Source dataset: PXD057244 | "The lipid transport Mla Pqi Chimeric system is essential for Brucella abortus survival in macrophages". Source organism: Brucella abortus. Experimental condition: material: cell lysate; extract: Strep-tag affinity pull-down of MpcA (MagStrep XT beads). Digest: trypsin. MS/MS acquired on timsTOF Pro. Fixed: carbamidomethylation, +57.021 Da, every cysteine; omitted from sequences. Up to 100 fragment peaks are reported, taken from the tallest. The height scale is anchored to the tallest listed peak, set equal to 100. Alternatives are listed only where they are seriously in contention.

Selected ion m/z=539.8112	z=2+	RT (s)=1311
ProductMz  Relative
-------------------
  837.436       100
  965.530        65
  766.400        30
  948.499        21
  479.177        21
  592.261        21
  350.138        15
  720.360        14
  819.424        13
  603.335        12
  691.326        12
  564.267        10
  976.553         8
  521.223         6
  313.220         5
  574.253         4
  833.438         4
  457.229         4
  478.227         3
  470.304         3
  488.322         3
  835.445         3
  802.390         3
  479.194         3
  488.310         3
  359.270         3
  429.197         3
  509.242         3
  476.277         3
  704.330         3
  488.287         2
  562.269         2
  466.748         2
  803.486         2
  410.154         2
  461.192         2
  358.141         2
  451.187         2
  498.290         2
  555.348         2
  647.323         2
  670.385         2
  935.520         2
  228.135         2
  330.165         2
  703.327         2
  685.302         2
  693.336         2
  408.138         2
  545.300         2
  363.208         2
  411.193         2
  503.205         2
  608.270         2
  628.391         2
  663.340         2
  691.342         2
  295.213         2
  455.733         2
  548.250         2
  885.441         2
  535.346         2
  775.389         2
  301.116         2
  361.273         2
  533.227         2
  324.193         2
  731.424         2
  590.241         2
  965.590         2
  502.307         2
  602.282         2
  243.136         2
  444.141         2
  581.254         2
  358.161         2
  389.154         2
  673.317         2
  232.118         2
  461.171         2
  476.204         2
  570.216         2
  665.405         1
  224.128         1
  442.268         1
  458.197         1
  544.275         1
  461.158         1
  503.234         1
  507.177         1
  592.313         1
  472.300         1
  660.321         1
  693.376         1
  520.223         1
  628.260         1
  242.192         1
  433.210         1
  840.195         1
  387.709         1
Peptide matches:
- IKAYDELVK | 99%
PTMs: none | Elemental formula: C50H83N11O15 | Monoisotopic mass: 1077.6070 Da | Share of listed intensity explained: 61% | Cleavages seen: 7 of 8 | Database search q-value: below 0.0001 | Source protein: Energy-dependent translational throttle protein EttA (ettA, Q57C54) | Position in protein: 285-293 | Organism: Brucella abortus | Order not shown by the fragments: V8-K9
Identified fragments: int. EL (243.136); b3-18 (295.213); b3 (313.220); int. DEL (358.161); y3 (359.270); int. YDE (408.138); int. DELV (457.229); y4-18 (470.304); int. KAYD (478.227); int. AYDE (479.177); y4 (488.310); int. YDEL (521.223); y5 (603.335); b6-17 (703.327); b6 (720.360); y6 (766.400); y7-18 (819.424); b7 (833.438); y7 (837.436); y8-17 (948.499); y8 (965.530)